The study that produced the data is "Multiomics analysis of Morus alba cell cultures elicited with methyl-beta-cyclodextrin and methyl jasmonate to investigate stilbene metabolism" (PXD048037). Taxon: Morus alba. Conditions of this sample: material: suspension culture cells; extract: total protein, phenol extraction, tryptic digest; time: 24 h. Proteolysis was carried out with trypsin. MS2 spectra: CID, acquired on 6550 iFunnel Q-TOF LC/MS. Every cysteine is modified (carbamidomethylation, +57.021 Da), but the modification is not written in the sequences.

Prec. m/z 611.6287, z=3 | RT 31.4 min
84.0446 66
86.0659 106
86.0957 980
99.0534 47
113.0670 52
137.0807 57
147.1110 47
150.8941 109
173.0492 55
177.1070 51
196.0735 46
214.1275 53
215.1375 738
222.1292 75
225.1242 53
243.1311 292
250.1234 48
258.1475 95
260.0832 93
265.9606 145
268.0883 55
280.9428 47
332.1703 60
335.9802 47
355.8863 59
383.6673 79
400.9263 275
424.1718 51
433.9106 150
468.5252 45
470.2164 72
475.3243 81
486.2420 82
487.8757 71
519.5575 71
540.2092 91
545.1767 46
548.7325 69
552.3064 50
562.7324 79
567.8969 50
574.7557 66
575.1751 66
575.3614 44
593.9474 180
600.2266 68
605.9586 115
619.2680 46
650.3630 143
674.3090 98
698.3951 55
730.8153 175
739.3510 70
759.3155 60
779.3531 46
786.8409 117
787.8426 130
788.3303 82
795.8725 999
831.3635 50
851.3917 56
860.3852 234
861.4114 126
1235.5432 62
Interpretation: IENLQSHDNTEIYEK, probability 0.99
Elemental formula: C78H121N21O30
Precursor error: +3.0 ppm
Matched intensity: 46%
Bond coverage: 6 of 14
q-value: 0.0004
Protein match: Importin subunit alpha (L484_006217, W9R5N1)
Stretches of unproven order: N3-Q5, H7-Y13
Fragment matches:
m/z 84.0446: imm(E-H2O)
m/z 86.0957: imm(L/I)
m/z 147.1110: y1+
m/z 215.1375: a2+
m/z 225.1242: b2-H2O+
m/z 243.1311: b2+
m/z 332.1703: y5-H2O++
m/z 574.7557: y9++
m/z 779.3531: b13++
m/z 795.8725: y13++
m/z 860.3852: y14++
m/z 1235.5432: y10+